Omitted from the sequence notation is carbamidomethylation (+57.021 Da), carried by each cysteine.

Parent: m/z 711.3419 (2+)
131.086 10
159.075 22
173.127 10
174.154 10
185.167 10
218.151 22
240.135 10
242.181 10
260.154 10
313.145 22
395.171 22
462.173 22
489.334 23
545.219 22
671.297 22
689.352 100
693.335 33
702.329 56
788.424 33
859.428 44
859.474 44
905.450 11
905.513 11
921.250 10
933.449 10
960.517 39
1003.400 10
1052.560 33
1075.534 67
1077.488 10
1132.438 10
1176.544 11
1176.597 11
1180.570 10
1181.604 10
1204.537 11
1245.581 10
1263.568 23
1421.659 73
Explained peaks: {"b2": 159.075, "y2": 218.151, "b6-H2O": 545.219, "y6": 689.352, "prec-H2O^2": 702.329, "y7": 788.424, "y8": 859.474, "y9": 960.517, "y10": 1075.534, "a12": 1176.544, "y11": 1176.597, "b12": 1204.537, "y12-H2O": 1245.581}
Interpretation: TGSTDTAVDDQLAK
ID confidence: confident
PTMs: none; Chemical formula: C57H96N16O26; Explained intensity: 49%; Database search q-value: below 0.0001; Neutral mass: 1420.669 Da; Order not fixed by the main ion series: T1-G2, D9-L12, A13-K14

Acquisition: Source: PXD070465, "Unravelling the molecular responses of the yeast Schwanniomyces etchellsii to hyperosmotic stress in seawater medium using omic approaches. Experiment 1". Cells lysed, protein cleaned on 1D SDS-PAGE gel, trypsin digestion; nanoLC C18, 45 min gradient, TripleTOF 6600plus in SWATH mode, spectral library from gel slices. Experimental condition: organism: Schwanniomyces etchellsii; strain: CECT 11406; material: yeast cells. Enzyme: trypsin. Spectra from TripleTOF 6600+.